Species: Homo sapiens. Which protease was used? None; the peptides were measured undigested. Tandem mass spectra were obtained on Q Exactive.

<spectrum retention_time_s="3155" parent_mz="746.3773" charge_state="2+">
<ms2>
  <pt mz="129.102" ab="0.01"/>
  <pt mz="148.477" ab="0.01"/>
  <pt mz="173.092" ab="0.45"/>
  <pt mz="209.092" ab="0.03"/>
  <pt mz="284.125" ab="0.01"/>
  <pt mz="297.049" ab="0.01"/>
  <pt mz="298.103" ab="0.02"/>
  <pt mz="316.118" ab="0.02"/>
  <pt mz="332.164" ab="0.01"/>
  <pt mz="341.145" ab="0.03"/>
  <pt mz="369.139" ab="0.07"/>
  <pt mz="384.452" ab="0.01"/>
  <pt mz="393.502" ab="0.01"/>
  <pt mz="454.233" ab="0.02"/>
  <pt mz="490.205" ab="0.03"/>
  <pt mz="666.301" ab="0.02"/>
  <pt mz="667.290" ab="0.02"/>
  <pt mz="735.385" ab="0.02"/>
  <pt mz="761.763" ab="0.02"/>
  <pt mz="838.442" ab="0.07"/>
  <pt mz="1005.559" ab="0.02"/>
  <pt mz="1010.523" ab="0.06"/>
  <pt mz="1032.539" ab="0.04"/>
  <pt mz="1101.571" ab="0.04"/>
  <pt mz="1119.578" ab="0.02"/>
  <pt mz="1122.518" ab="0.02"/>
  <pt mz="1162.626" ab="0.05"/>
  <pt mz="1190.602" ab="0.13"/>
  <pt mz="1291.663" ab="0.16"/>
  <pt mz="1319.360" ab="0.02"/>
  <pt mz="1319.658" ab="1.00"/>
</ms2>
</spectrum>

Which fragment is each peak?
173.092 [y(2)]; 284.125 [y(3)-H2O]; 298.103 [b(3)]; 341.145 [a(4)]; 369.139 [b(4)]; 735.385 [b(7)]; 1010.523 [y(10)]; 1032.539 [b(10)]; 1101.571 [b(11)-H2O]; 1119.578 [b(11)]; 1162.626 [a(12)]; 1190.602 [b(12)]; 1291.663 [a(13)]; 1319.658 [b(13)]

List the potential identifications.
[-17.0265]-QEGALPRPSISAEPG 99%

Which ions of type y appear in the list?
y2 and y10.

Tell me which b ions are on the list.
b3, b4, b7, b10, b11, b12 and b13.

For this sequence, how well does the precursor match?
The m/z should be 746.3755 in theory, so the error is +2.4 ppm.